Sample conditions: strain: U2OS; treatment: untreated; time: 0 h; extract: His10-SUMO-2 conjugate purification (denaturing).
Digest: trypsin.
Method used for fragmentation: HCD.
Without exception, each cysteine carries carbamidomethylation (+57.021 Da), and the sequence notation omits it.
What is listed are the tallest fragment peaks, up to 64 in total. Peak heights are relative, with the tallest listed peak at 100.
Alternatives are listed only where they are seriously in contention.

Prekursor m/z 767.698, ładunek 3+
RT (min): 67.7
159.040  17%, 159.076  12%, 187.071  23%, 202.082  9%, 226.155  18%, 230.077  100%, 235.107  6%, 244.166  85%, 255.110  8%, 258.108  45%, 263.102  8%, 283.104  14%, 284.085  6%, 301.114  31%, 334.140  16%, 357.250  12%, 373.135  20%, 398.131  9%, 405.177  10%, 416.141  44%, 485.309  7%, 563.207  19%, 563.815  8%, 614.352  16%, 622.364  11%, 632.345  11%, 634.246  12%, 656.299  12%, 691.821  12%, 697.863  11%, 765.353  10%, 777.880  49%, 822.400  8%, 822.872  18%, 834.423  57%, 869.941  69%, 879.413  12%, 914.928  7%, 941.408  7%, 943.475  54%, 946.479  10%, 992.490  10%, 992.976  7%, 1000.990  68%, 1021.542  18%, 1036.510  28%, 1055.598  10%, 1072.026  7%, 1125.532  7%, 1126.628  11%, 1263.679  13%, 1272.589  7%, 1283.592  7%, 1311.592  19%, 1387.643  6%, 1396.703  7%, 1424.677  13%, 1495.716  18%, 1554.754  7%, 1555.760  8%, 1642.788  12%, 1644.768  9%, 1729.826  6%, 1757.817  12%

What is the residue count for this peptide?
Number of residues: 20.

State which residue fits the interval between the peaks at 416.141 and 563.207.
The match is phenylalanine (F): gap 147.066, residue mass 147.068.

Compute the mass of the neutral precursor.
Take the m/z, subtract 1.00728, multiply what remains by 3, and you get 2300.072 Da.

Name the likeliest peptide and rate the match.
* [Carbamyl]-DAADFAICMHAGRLDEQLPK | confident

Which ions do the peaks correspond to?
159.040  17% b1, 159.076  12% AD-CO internal, 187.071  23% AD internal, 202.082  9% a2, 226.155  18% y2-H2O, 230.077  100% b2, 235.107  6% DF-CO internal, 244.166  85% y2, 255.110  8% ?, 258.108  45% EQ internal, 263.102  8% DF internal, 283.104  14% b3-H2O, 284.085  6% ?, 301.114  31% b3, 334.140  16% ADF internal, 357.250  12% y3, 373.135  20% DEQ internal, 398.131  9% b4-H2O, 405.177  10% AADF internal, 416.141  44% b4, 485.309  7% y4, 563.207  19% b5, 563.815  8% y10 2+, 614.352  16% y5, 622.364  11% ?, 632.345  11% y11 2+, 634.246  12% b6, 656.299  12% ?, 691.821  12% ?, 697.863  11% y12 2+, 765.353  10% ?, 777.880  49% y13 2+, 822.400  8% ?, 822.872  18% ?, 834.423  57% y14 2+, 869.941  69% y15 2+, 879.413  12% ?, 914.928  7% ?, 941.408  7% ?, 943.475  54% y16 2+, 946.479  10% ?, 992.490  10% ?, 992.976  7% ?, 1000.990  68% y17 2+, 1021.542  18% ?, 1036.510  28% y18 2+, 1055.598  10% ?, 1072.026  7% y19 2+, 1125.532  7% ?, 1126.628  11% y10, 1263.679  13% y11, 1272.589  7% ?, 1283.592  7% ?, 1311.592  19% ?, 1387.643  6% ?, 1396.703  7% ?, 1424.677  13% ?, 1495.716  18% ?, 1554.754  7% y13, 1555.760  8% y13 isotope, 1642.788  12% ?, 1644.768  9% ?, 1729.826  6% ?, 1757.817  12% ?

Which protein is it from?
E3 SUMO-protein ligase ZNF451 (ZNF451, Q9Y4E5), residues 952 to 971.

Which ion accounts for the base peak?
The peak at m/z 230.077 is the ion b2, which here means the first 2 residues (DA), charge 1+.